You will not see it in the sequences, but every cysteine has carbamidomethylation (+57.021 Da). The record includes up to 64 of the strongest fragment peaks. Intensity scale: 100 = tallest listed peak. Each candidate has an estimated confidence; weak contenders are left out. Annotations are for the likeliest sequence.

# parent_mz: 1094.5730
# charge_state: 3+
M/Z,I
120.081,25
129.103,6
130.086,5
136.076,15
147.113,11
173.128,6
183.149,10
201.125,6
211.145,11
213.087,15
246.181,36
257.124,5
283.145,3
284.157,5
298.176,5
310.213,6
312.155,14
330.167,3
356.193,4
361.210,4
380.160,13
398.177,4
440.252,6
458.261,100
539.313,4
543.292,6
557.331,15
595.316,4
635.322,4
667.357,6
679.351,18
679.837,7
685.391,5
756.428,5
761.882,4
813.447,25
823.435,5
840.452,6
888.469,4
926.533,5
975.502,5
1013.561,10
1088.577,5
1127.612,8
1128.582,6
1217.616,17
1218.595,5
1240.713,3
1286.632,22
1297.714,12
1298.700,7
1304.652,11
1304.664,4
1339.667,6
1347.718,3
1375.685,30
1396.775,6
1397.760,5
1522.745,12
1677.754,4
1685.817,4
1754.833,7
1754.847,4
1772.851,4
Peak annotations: 147.113 [y1], 246.181 [y2], 361.210 [y3], 458.261 [y4], 557.331 [y5], 685.391 [y6], 756.428 [y7], 813.447 [y8], 926.533 [y9], 1013.561 [y10], 1127.612 [y11], 1297.714 [y13], 1396.775 [y14], 543.292 [b5], 888.469 [b8], 975.502 [b9], 1088.577 [b10], 1217.616 [b11], 1304.652 [b12], 1375.685 [b13], 1522.745 [b14], 761.882 [b14^2+], 1685.817 [b15], 1772.851 [b16], 129.103 [y1-H2O], 130.086 [y1-NH3], 440.252 [y4-H2O], 539.313 [y5-H2O], 1286.632 [b12-H2O], 679.351 [b13-H2O^2+], 679.837 [b13-NH3^2+], 1754.833 [b16-H2O], 173.128 [int SL-CO], 201.125 [int SL], 213.087 [int PD], 257.124 [int GAQ], 312.155 [int VPD], 330.167 [int SLE], 356.193 [int GAQV], 120.081 [imm. F], 136.076 [imm. Y]
Candidate sequences:
#1 ASLDRPFTSLESAFYSIVGLNSLGAQVPDVK: 0.99
Mods: none | Molecular formula: C148H233N37O47 | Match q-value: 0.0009 | Protein: Dolichyl-diphosphooligosaccharide--protein glycosyltransferase subunit 2 (Rpn2, P25235) | Organism: Rattus norvegicus | Observed mass: 3280.697 Da | Stretches of unproven order: A1-R5, P6-T8, G19-L20

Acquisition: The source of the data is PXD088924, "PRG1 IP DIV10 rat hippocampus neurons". Origin (species): Rattus norvegicus. Recorded for this sample: material: primary hippocampal neurons, immunoprecipitate; time: 10 days in vitro. The digest was prepared with trypsin. Tandem mass spectra were obtained on Q Exactive HF-X. Fragments with a clear isotope pattern were recalculated as singly charged ions.